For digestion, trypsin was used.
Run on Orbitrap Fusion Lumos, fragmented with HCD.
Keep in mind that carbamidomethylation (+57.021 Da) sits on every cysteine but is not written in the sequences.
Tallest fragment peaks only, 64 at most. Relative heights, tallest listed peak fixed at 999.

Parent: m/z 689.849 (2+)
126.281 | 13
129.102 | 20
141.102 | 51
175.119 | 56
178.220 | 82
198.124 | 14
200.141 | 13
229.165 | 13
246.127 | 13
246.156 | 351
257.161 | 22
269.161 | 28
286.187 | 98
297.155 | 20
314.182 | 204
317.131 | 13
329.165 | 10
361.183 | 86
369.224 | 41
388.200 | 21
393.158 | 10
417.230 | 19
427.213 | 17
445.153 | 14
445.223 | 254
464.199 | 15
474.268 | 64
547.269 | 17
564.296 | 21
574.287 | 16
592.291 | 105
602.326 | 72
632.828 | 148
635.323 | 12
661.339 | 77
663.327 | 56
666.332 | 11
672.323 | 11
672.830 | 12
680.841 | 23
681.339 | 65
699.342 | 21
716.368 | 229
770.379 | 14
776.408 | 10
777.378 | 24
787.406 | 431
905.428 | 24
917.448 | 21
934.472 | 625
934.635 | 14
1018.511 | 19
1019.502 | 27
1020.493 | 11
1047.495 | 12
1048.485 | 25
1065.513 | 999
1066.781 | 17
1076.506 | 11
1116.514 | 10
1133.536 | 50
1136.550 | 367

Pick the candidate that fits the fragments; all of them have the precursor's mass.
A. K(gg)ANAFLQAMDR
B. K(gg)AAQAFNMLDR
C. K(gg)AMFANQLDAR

Choose C, K(gg)AMFANQLDAR. Matching the b and y ions to the spectrum gives 4 for A, 4 for B and 18 for C.

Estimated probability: 0.99
Fragment annotation: y1 (175.12); y2 (246.16); y3 (361.18); y4 (474.27); y5 (602.33); y6 (716.37); y7 (787.41); y8 (934.47); y9 (1065.51); y10 (1136.55); b2 (314.18); b3 (445.22); b4 (592.29); b5 (663.33); b6 (777.38); b7 (905.43); b8 (1018.51); b9 (1133.54); y6-NH3 (699.34); y7-NH3 (770.38); y8-NH3 (917.45); y9-H2O (1047.50); y9-NH3 (1048.49); b2-NH3 (297.16); b3-H2O (427.21); b9-NH3 (1116.51); a2 (286.19); a3 (417.23); a4 (564.30); p-H2O++ (680.84); p-NH3++ (681.34); int MFAN (464.20)